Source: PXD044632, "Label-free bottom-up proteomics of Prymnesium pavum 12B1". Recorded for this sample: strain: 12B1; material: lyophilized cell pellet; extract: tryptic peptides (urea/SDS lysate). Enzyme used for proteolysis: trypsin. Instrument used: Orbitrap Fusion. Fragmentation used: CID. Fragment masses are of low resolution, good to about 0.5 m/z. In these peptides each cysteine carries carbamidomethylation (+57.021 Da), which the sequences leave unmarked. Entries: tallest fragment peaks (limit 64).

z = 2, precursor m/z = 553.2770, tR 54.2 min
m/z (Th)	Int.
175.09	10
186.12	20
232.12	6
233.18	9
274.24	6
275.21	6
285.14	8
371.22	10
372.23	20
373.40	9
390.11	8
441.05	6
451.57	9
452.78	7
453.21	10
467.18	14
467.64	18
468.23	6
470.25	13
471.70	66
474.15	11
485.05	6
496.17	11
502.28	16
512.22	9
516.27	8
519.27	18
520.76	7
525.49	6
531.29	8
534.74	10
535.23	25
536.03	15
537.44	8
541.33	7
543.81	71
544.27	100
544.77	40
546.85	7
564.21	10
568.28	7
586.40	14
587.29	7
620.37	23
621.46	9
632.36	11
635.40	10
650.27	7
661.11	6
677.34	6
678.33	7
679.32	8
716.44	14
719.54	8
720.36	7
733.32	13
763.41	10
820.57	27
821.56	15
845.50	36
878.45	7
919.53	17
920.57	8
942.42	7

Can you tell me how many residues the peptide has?
Number of residues: 9.

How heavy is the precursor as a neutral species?
1104.539 Da. Working: subtract the proton mass 1.00728 from the m/z, then multiply by 2.

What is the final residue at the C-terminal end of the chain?
R = arginine.

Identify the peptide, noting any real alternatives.
YPEDVEVVR (firm, 99%)

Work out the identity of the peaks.
544.27: prec-H2O 2+, 471.70: y8 2+, 845.50: y7, 372.23: b3-H2O, 502.28: y4, 586.40: b5-H2O, 716.44: y6, 733.32: b6, 175.09: y1, 233.18: a2, 390.11: b3, 942.42: y8, 587.29: b5-H2O M+1, 274.24: y2